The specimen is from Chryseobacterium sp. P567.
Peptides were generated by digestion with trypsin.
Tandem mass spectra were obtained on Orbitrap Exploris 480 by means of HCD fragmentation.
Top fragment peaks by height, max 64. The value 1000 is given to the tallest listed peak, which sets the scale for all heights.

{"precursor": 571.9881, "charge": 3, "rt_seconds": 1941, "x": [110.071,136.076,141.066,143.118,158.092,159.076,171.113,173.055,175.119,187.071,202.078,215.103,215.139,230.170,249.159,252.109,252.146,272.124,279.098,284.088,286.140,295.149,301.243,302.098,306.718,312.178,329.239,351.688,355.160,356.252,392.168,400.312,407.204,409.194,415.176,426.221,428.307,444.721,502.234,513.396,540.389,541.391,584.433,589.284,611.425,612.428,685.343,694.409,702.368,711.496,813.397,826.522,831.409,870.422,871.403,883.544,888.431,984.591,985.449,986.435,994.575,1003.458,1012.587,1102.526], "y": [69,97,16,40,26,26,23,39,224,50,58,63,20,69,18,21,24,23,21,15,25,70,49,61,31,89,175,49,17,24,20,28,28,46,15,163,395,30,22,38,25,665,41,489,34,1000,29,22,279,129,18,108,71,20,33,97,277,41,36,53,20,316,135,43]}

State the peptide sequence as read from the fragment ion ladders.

Since the precursor at m/z 571.9881 has charge 3+, its neutral mass is 1712.942 Da.

y ladder from the C-terminus, baseline water + proton = 19.018:
y1 175.119: +156.101 = R
y2 312.178: +137.059 = H
y3 426.221: +114.043 = N
y4 589.284: +163.063 = Y
y5 702.368: +113.084 = L/I
y6 831.409: +129.041 = E
y7 888.431: +57.022 = G
y8 1003.458: +115.027 = maybe D
y9 1102.526: +99.068 = V
From: last y ion; to: whole peptide (MH+); difference: 611.42 = a gap (residues unknown)

Here is the b series, read from the N-terminus and starting from a proton (1.007):
b1 329.239: +328.232 = V with the terminal +229.16
b2 428.307: +99.068 = V
b3 541.391: +113.084 = L/I
b4 612.428: +71.037 = A
b5 711.496: +99.068 = V
b6 826.522: +115.026 = maybe D
b7 883.544: +57.022 = G
b8 1012.587: +129.043 = E

So far the sequence reads [+229.1629]-VVLAV{115.026}GELYNHR, with masses in place of the unread parts. Mass does not tell L from I, so L stands for either.

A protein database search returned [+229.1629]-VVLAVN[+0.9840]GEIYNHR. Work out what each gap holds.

115.026 = N[+0.9840] (calculated 115.027)
Calculated mass 1712.941 Da; observed 1712.942 Da.

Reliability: 99%
Assigned peaks: {"imm(H)": 110.071, "imm(Y)": 136.076, "int AV-28": 143.118, "y1-17": 158.092, "int GE-28": 159.076, "int AV": 171.113, "int N[+0.9840]G": 173.055, "y1": 175.119, "int GE": 187.071, "int VN[+0.9840]": 215.103, "whole tag": 230.170, "int NH": 252.109, "int VN[+0.9840]G": 272.124, "int N[+0.9840]GE-18": 284.088, "int AVN[+0.9840]": 286.140, "y4^2": 295.149, "a1": 301.243, "int N[+0.9840]GE": 302.098, "y2": 312.178, "b1": 329.239, "y5^2": 351.688, "a2": 400.312, "y6-18^2": 407.204, "y3-17": 409.194, "int YNH": 415.176, "y3": 426.221, "b2": 428.307, "y7^2": 444.721, "y8^2": 502.234, "a3": 513.396, "b3": 541.391, "a4": 584.433, "y4": 589.284, "b4": 612.428, "y5-17": 685.343, "y5": 702.368, "b5": 711.496, "y6-18": 813.397, "b6": 826.522, "y6": 831.409, "y7-18": 870.422, "y7-17": 871.403, "b7": 883.544, "y7": 888.431, "a8": 984.591, "y8-18": 985.449, "y8-17": 986.435, "b8-18": 994.575, "y8": 1003.458, "b8": 1012.587, "y9": 1102.526}